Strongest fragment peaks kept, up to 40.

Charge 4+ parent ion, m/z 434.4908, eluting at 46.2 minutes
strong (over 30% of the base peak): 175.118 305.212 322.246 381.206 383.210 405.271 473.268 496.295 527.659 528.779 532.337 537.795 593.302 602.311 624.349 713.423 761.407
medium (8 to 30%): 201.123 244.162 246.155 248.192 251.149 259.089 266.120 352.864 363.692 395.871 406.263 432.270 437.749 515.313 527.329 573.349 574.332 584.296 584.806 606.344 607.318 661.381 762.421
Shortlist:
- [TMTpro]-QVEEALHQLHAR | 0.99
PTMs: a TMTpro tag on the N-terminus
Theoretical neutral mass: 1733.9498 Da
Intensity explained: 71%
Neutral mass: 1733.934 Da
Ion assignments:
* 175.118 = y1
* 246.155 = y2
* 251.149 = LH internal
* 259.089 = EE internal
* 266.120 = HQ internal
* 305.212 = cleaved tag
* 381.206 = y6(2+)
* 383.210 = y3
* 405.271 = a1
* 437.749 = y7(2+)
* 473.268 = y8(2+)
* 496.295 = y4
* 515.313 = b2-17
* 528.779 = y9-18(2+)
* 532.337 = b2
* 537.795 = y9(2+)
* 593.302 = y10-18(2+)
* 602.311 = y10(2+)
* 607.318 = y5-17
* 624.349 = y5
* 661.381 = b3
* 761.407 = y6

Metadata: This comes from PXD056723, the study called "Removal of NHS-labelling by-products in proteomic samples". The study covers Homo sapiens and Bos taurus. Experimental condition: strain: Expi293; material: cell line tryptic peptides; treatment: Tris quench. The digesting enzyme was trypsin. Data were collected with HCD fragmentation on Orbitrap Ascend.